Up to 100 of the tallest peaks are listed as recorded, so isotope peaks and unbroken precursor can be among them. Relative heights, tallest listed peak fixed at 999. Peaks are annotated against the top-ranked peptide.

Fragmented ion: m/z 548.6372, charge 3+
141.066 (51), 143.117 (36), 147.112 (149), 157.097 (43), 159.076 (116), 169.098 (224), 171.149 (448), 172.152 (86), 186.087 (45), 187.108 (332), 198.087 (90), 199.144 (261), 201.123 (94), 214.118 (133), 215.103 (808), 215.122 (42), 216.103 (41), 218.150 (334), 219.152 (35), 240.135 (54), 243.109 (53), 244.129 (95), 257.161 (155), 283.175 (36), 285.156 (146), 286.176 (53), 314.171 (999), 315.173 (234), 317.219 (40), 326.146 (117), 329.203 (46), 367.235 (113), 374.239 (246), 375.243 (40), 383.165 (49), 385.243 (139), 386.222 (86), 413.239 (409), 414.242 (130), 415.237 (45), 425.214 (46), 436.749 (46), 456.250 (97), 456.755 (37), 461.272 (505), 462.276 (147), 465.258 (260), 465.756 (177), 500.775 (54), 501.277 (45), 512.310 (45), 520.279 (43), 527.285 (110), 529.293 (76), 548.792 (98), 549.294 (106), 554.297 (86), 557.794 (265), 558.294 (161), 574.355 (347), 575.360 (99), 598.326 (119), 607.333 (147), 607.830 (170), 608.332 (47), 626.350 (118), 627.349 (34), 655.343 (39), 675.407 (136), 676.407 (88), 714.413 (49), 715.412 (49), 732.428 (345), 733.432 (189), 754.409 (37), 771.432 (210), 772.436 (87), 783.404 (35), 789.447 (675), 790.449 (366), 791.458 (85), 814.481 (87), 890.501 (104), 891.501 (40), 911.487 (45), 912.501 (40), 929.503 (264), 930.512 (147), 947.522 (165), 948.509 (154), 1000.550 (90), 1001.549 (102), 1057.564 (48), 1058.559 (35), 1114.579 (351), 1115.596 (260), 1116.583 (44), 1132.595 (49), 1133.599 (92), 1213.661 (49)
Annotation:
y(1) +K	147.11
y(2) +A	218.15
y(3) +V	317.22
y(4) +G	374.24
y(5) +S	461.27
y(6) +L	574.36
y(7) +T	675.41
y(8) +G	732.43
y(9) +G	789.45
y(10) +T	890.50
y(11) +G	947.52
y(14) +GGA	1132.60
b(2) +VD	215.10
b(3) +V	314.17
b(4) +V	413.24
b(5) +V	512.31
b(7) +GG	626.35
b(9) +AG	754.41
y(2)-NH3	201.12
y(7)-H2O++	329.20
y(8)-H2O	714.41
y(9)-H2O	771.43
y(9)-H2O++	386.22
y(10)-H2O++	436.75
y(11)-H2O	929.50
y(11)-H2O++	465.26
y(12)-H2O	1000.55
y(12)-H2O++	500.78
y(13)-H2O	1057.56
y(14)-H2O	1114.58
y(14)-H2O++	557.79
y(15)-H2O	1213.66
y(15)-H2O++	607.33
a(2)	187.11
a(3)	286.18
a(4)	385.24
GT-H2O internal	141.07
VG internal	157.10
GT internal	159.08
VV-CO internal	171.15
GGA internal	186.09
VV internal	199.14
VGG internal	214.12
GGAG internal	243.11
SGV internal	244.13
VGGA internal	285.16
VV-CO internal isotope	172.15
VGG internal isotope	215.12
y(2) isotope	219.15
b(3) isotope	315.17
y(4) isotope	375.24
b(4) isotope	414.24
y(5) isotope	462.28
y(11)-H2O++ isotope	465.76
y(12)-H2O++ isotope	501.28
y(14)-H2O++ isotope	558.29
y(6) isotope	575.36
y(15)-H2O++ isotope	607.83
y(15)-H2O++ 2nd isotope	608.33
b(7) isotope	627.35
y(7) isotope	676.41
y(8) isotope	733.43
y(9)-H2O isotope	772.44
y(9) isotope	790.45
y(9) 2nd isotope	791.46
y(10) isotope	891.50
y(11)-H2O isotope	930.51
y(12)-H2O isotope	1001.55
y(13)-H2O isotope	1058.56
Candidate: VDVVVGGAGTGGTLSGVAK
Confidence: 99%
Also possible: none close
Modifications: none | Intensity explained: 82% | Cleavages seen: 16 of 18 | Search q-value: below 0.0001 | Protein match: Cystathionine beta-synthase (Bd3796, Q6MGX3) | Location: 173-191 | Species: Bdellovibrio bacteriovorus | Precursor neutral mass: 1642.890 Da | Stretches of unproven order: V1-D2

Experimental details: Conditions of this sample: organism: Bdellovibrio bacteriovorus; material: cells; extract: whole cell extract; method: Q Exactive, HCD, 120 min gradient. Digestion: trypsin. Fragmentation type: HCD.